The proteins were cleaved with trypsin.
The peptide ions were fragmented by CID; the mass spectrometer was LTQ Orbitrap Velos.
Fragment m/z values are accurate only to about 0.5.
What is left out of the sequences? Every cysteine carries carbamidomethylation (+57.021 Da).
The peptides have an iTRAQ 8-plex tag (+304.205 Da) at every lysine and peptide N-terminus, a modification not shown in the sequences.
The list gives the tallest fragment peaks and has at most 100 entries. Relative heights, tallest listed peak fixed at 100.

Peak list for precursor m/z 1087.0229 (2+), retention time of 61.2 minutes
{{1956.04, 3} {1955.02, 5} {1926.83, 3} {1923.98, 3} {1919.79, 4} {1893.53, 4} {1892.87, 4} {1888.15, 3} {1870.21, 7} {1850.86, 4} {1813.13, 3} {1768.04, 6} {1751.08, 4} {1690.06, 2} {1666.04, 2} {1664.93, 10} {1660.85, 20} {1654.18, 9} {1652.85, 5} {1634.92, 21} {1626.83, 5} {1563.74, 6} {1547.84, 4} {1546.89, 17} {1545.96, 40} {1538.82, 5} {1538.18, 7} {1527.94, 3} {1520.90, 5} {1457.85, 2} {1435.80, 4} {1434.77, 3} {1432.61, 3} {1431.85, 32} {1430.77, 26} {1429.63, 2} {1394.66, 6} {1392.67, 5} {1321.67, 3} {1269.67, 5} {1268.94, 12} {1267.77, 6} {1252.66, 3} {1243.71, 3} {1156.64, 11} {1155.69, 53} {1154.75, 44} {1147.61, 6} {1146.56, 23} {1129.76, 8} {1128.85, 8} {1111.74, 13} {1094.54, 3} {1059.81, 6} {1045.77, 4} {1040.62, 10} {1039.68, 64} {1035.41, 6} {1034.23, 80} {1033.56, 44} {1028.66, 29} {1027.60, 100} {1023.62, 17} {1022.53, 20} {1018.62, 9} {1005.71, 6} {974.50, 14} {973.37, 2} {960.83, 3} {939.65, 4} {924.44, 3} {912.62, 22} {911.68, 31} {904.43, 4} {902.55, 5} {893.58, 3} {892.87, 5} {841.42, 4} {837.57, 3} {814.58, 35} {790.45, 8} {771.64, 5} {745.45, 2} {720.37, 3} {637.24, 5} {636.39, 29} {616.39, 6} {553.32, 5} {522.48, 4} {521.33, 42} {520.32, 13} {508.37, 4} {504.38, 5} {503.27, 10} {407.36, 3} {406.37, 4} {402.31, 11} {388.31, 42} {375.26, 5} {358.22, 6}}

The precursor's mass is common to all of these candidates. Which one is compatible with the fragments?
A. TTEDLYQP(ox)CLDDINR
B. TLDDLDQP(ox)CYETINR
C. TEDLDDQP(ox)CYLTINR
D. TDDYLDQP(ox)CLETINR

The answer is TDDYLDQP(ox)CLETINR, option D.

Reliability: good
Marked peaks: 1027.60: b6, 1155.69: b7, 521.33: b2, 1028.66: b6 iso1, 636.39: b3, 1146.56: y9, 1634.92: y13-H2O, 1268.94: b8, 1156.64: b7 iso1, 402.31: y3, 503.27: y4 or b2-H2O, 1018.62: y8, 1147.61: y9 iso1, 1768.04: y14, 1520.90: y12-NH3, 637.24: b3 iso1, 406.37: b1, 522.48: b2 iso1, 1243.71: y10-H2O, 745.45: y6